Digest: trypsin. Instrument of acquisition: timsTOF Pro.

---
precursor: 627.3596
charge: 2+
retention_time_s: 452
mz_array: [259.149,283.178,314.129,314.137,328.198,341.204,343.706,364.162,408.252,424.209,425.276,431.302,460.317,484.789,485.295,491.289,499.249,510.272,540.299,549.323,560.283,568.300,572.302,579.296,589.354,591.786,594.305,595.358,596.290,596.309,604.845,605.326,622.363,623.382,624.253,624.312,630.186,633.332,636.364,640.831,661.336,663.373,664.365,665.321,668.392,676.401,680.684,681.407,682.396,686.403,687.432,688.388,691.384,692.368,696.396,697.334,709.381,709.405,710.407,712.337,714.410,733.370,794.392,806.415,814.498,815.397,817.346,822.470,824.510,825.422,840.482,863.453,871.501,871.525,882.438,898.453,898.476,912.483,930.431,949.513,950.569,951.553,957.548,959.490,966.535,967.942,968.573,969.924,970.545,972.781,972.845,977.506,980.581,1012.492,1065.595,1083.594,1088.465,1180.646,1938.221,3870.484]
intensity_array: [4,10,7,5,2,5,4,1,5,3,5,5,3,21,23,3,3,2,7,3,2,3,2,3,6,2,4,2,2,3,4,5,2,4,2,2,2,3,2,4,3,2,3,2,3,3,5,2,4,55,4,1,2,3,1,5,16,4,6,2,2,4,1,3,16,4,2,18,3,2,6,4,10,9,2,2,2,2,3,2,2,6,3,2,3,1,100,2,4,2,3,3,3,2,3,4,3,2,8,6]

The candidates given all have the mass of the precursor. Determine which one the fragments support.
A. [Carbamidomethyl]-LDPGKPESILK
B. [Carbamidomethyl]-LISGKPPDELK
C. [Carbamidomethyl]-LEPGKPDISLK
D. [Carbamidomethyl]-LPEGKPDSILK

Option: A; peptide: [Carbamidomethyl]-LDPGKPESILK. Matching b and y ions: 11 for A, 1 for B, 3 for C and 3 for D.

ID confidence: good
Annotation: [(460.32, "y4"), (589.35, "y5"), (686.40, "y6"), (343.71, "y6^2"), (814.50, "y7"), (871.53, "y8"), (968.57, "y9"), (484.79, "y9^2"), (1083.59, "y10"), (568.30, "b5"), (794.39, "b7"), (668.39, "y6-18"), (950.57, "y9-18"), (951.55, "y9-17"), (1065.60, "y10-18"), (977.51, "b9-17"), (540.30, "internal PESIL"), (485.30, "y9^2 M+1")]